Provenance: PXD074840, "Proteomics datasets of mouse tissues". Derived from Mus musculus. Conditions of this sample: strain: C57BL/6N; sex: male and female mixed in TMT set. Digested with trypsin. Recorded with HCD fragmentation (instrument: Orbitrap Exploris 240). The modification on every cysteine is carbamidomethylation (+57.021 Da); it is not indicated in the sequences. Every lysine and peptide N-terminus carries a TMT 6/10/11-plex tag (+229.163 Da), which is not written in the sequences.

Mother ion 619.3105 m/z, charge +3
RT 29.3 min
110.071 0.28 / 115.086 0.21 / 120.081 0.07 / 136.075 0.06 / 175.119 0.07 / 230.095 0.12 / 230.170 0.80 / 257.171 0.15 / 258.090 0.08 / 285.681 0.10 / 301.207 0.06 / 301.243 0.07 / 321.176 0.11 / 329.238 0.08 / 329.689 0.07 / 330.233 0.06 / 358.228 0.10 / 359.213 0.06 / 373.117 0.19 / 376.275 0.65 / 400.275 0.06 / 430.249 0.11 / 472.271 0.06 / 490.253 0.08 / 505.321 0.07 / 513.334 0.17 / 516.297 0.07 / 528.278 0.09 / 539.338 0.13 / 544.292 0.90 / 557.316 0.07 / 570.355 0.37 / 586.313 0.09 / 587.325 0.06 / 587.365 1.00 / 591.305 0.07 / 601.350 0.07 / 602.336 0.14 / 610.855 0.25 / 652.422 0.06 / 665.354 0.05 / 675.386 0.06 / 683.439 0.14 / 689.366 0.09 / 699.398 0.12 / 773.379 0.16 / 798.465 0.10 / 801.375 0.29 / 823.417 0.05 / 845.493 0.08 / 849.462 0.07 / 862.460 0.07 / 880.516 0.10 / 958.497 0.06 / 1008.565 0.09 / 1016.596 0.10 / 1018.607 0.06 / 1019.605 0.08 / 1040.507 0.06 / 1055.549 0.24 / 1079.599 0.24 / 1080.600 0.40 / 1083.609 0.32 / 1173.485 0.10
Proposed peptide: EANPCPCDIGHK
Reliability: confident
Elemental formula: C72[13C]8H128N20[15N]2O24S2
Mass error: -1.4 ppm
Intensity explained: 48%
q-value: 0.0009
Organism: Mus musculus
Stretches of unproven order: P4-C5
Peak labels:
110.07: immonium H
230.17: whole tag
257.17: y2^2
285.68: y3^2
359.21: b1
373.12: internal-PCD
376.28: y1
430.25: b2
513.33: y2
516.30: a3
528.28: y7^2
544.29: b3
570.36: y3
683.44: y4
773.38: a5
798.47: y5
801.38: b5
958.50: y6
1055.55: y7
1173.49: b8